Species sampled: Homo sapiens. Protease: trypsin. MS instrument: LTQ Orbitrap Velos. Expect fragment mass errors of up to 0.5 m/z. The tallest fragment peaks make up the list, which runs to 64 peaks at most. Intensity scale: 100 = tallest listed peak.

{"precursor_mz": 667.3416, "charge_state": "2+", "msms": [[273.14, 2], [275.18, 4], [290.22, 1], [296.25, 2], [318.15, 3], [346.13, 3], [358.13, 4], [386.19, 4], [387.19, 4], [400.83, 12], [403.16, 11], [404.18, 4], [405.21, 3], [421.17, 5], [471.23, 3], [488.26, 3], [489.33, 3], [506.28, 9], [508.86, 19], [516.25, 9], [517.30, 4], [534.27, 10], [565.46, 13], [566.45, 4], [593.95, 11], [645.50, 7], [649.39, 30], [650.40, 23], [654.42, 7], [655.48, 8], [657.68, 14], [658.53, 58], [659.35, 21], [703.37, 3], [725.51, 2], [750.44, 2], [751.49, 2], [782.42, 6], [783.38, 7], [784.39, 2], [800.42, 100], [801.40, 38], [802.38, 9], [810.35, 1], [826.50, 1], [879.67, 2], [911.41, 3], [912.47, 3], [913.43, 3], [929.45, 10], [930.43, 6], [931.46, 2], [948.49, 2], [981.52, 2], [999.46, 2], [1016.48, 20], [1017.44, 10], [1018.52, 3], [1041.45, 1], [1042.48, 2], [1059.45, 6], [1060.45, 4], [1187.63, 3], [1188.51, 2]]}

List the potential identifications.
FGISEPGNQEKK
Probability correct: 99%

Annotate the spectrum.
y7 at 800.42, precursor-H2O++ at 658.53, y7 M+1 at 801.40, y9 at 1016.48, y9++ at 508.86, y10++ at 565.46, y7++ at 400.83, y11++ at 593.95, y8 at 929.45, y9 M+1 at 1017.44, b5 at 534.27, b5-H2O at 516.25, a5 at 506.28, b8 at 802.38, y7-NH3 at 783.38, b9 at 930.43, y7-H2O at 782.42, b10 at 1059.45, b5-H2O M+1 at 517.30, b10 M+1 at 1060.45, y3-H2O at 386.19, y2 at 275.18, b11 at 1187.63, y8-H2O at 911.41, b4 at 405.21, y6 at 703.37, b3 at 318.15, b10-NH3 at 1042.48, y9-NH3 at 999.46, b9 M+1 at 931.46, b11 M+1 at 1188.51, a3 at 290.22, b10-H2O at 1041.45

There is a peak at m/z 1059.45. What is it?
The ion b10 accounts for m/z 1059.45: the first 10 residues (FGISEPGNQE), charge 1+.